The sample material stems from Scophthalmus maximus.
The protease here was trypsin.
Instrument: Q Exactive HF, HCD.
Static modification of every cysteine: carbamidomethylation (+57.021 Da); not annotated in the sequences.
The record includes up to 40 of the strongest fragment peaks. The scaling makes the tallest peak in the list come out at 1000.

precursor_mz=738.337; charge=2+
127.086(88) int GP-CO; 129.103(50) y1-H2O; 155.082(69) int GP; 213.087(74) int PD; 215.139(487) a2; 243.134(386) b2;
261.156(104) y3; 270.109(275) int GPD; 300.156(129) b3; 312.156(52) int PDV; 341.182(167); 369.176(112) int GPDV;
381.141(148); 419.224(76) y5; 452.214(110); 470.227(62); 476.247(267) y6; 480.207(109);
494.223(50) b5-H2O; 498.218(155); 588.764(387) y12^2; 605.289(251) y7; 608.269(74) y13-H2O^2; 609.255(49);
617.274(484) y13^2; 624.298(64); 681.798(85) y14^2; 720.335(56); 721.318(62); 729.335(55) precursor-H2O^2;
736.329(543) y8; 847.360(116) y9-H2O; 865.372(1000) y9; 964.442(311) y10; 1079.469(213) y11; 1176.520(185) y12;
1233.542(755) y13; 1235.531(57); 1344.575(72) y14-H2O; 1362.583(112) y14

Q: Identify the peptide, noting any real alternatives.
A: IEGPDVEMEGGTGGK
Reliability: 0.99

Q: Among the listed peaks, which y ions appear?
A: y3, y5, y6, y7, y8, y9, y10, y11, y12, y13 and y14.

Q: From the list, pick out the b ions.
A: b2 and b3.

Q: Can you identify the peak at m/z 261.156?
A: The signal at m/z 261.156 corresponds to y3, namely the last 3 residues (GGK), charge 1+.